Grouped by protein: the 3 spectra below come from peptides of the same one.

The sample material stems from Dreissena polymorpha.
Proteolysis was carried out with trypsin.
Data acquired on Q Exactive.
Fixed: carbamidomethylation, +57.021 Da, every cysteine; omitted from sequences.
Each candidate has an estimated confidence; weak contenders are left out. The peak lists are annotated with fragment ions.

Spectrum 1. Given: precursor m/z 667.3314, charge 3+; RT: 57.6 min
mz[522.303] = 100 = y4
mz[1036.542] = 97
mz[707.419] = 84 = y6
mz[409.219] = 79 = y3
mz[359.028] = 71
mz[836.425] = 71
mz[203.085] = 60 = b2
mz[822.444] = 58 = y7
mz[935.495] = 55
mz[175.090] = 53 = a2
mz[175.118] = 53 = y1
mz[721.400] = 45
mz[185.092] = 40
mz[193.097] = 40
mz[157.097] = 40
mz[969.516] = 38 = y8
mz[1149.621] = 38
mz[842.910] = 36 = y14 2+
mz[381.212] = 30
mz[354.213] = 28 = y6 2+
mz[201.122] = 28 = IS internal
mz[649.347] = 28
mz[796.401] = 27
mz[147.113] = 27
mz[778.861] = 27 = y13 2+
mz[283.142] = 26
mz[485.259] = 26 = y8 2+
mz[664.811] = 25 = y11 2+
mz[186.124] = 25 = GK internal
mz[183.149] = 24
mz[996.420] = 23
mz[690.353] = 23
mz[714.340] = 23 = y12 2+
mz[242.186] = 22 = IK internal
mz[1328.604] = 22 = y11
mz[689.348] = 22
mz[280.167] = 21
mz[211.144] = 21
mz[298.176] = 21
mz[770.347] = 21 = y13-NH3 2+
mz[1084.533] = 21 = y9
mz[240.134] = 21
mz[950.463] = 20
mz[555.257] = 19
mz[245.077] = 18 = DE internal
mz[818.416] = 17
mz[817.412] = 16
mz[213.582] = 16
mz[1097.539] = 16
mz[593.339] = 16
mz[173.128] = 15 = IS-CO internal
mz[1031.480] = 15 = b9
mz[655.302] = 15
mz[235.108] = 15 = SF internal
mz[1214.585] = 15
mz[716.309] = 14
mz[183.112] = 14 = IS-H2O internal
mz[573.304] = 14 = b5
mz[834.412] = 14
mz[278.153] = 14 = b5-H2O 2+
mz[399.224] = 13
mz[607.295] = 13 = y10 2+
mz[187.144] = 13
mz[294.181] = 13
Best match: AMIKEVDEDFDGKISFR (secure)

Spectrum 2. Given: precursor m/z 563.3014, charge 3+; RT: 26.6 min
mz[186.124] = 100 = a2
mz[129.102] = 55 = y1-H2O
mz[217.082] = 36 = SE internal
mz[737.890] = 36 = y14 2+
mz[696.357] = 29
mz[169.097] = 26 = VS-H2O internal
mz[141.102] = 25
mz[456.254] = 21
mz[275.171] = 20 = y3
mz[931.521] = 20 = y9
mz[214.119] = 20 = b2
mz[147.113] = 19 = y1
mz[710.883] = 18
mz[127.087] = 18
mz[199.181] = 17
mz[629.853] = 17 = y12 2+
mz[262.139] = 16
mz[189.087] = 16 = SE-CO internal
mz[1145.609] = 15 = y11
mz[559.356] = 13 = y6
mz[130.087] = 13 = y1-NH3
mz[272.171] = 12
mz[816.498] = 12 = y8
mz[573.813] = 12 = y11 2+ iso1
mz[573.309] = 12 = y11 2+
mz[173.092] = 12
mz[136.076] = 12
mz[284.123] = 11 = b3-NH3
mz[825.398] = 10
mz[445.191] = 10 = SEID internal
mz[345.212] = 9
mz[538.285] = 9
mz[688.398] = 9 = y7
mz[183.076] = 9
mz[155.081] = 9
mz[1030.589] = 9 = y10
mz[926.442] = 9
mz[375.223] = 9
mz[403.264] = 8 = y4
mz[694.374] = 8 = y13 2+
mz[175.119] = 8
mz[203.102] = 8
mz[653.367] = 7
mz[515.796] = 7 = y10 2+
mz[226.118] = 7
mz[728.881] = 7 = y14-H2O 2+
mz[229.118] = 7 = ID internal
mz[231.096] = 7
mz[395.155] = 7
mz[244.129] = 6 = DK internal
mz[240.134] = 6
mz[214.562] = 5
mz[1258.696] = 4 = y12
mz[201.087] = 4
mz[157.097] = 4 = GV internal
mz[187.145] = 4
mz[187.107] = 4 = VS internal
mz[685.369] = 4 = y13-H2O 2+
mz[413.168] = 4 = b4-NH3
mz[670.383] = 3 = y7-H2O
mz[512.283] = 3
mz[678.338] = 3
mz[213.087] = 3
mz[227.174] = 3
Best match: NVSEIDVDKEGVKGAK (secure)

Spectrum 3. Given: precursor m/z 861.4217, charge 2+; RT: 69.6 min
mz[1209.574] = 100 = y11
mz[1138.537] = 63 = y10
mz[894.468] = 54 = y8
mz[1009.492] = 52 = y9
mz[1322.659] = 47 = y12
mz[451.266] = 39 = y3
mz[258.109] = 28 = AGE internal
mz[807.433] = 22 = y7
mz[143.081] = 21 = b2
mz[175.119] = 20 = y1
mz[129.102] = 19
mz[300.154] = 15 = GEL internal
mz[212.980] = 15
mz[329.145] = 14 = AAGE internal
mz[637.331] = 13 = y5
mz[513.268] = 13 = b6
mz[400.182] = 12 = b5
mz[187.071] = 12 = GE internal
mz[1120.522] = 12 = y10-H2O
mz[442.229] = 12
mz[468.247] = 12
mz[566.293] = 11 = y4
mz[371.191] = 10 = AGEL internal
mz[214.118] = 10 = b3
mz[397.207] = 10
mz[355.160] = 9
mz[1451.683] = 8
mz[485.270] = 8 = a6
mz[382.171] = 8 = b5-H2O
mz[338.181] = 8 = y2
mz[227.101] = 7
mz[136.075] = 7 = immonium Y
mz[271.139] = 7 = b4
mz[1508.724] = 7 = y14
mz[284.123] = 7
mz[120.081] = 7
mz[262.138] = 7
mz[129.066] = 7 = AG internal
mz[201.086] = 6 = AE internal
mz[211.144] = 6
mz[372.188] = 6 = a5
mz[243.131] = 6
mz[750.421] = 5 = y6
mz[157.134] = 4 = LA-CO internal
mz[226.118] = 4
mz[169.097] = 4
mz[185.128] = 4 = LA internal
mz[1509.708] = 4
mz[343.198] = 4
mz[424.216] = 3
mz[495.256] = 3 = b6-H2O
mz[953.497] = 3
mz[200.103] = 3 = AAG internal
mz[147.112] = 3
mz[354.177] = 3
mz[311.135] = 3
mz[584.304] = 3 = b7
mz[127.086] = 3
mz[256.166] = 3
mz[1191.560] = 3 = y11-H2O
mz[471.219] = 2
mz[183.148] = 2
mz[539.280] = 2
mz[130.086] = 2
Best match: AAAGELAEDSGLADLYR (secure)

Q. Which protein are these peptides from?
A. EF-hand domain-containing protein (DPMN_123039, A0A9D4GTP7).

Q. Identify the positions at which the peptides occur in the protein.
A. AMIKEVDEDFDGKISFR (87-103), AAAGELAEDSGLADLYR (112-128), NVSEIDVDKEGVKGAK (129-144).

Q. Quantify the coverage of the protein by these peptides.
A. 50 of 201 amino acid residues (25%).